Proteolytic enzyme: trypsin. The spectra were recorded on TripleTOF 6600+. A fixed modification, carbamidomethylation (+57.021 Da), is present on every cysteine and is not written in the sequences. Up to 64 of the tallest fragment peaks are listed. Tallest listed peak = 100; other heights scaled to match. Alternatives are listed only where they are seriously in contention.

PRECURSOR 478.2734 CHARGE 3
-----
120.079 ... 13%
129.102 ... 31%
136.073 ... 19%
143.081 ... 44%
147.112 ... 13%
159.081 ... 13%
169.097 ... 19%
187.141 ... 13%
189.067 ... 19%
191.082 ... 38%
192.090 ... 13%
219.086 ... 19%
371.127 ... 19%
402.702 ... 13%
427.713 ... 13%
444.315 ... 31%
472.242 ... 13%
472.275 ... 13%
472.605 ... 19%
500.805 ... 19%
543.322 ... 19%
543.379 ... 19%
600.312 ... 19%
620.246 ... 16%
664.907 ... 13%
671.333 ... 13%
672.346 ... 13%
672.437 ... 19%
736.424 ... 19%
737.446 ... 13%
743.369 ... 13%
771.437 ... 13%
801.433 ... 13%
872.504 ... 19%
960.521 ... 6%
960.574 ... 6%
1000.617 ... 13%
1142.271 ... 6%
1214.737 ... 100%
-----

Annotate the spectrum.
129.10 (y1-H2O), 147.11 (y1), 191.08 (a2), 444.32 (y4), 472.28 (p-H2O+++), 472.61 (p-NH3+++), 500.81 (y9++), 543.38 (y5), 672.35 (b6-H2O), 672.44 (y6), 743.37 (b7-H2O), 872.50 (y8), 1000.62 (y9), 1214.74 (y11)

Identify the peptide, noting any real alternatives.
SMTLKEAEVLALK - 99%